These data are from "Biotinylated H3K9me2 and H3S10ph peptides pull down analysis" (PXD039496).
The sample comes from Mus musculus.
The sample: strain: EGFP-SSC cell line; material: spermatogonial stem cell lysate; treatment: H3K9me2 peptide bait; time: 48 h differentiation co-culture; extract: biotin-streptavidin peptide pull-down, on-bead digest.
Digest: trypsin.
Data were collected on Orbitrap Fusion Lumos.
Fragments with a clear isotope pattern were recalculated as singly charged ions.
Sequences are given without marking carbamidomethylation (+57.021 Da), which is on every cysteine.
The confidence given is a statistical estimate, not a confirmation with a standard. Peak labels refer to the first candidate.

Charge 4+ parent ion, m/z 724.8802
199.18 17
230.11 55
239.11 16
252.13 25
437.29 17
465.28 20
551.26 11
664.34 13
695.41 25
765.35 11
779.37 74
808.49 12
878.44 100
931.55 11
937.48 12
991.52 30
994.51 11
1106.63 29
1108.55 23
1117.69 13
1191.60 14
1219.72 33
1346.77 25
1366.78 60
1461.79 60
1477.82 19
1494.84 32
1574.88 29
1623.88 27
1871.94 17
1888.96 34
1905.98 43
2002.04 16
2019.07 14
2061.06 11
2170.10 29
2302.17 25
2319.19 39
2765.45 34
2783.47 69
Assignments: 1106.63 is y10, 1219.72 is y11, 1366.78 is y12, 1494.84 is y13, 1623.88 is y14, 551.26 is b5, 664.34 is b6, 1477.82 is y13-NH3, 1905.98 is y17-H2O, 2019.07 is y18-H2O
Best hit: LGEHNIN(-nh3)VLEGNEQFIDAANIIKHPK - 0.20; LGEHNINVLEGN(-nh3)EQFIDAANIIKHPK - 0.15
Localization is not certain.
Precursor neutral mass: 2895.492 Da